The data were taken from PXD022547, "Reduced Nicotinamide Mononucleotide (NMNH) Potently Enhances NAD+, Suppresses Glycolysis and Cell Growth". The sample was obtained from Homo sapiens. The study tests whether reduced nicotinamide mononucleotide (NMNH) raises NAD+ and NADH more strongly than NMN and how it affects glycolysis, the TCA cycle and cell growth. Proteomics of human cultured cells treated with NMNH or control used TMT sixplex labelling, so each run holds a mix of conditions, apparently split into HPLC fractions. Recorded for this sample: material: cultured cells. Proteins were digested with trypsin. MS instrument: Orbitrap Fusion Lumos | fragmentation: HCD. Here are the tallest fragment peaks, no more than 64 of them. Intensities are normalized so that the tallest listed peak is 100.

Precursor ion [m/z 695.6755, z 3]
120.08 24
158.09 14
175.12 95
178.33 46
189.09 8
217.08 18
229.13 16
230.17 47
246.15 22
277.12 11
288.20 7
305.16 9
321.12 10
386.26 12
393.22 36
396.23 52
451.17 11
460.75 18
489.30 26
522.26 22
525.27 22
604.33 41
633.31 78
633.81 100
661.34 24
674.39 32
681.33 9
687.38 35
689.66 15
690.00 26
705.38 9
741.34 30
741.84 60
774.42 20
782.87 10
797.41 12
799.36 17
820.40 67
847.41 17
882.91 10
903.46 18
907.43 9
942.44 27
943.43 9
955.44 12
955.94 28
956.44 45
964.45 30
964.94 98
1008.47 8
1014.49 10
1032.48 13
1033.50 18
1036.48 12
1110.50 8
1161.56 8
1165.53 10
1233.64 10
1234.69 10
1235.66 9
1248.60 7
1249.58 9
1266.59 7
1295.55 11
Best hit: MK[+229.1629]DTDSEEEIREAFR (confident)
PTMs: a TMT 6/10/11-plex tag on K2; Elemental formula: C84[13C]4H142N23[15N]O32S; Theoretical neutral mass: 2084.0047 Da; Backbone bonds with an ion: 11 of 14; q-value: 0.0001; Protein: Calmodulin-1 (CALM1, P0DP23); Location: 77-91; Taxon: Homo sapiens; Order not fixed by the main ion series: M1-K2, I10-R11, A13-F14
Peak assignments: {"y1 +R": 175.12, "y3 +AF": 393.22, "y4 +E": 522.26, "y6 2+ +IR": 396.23, "y7 2+ +E": 460.75, "y8 2+ +E": 525.27, "y10 2+ +SE": 633.31, "y12 2+ +TD": 741.34, "b2 +MK[+229.1629]": 489.30, "b3 +D": 604.33, "b4 +T": 705.38, "b5 +D": 820.40, "b6 +S": 907.43, "b7 +E": 1036.48, "b8 +E": 1165.53, "y1-NH3": 158.09, "y2-NH3": 305.16, "y5-NH3": 661.34, "y6-NH3": 774.42, "y7-NH3": 903.46, "y9-NH3": 1161.56, "prec-H2O 3+": 689.66, "prec-NH3 3+": 690.00, "internal DT-CO": 189.09, "internal DT": 217.08, "F immonium": 120.08, "tag ion": 230.17, "y10 2+ 13C": 633.81}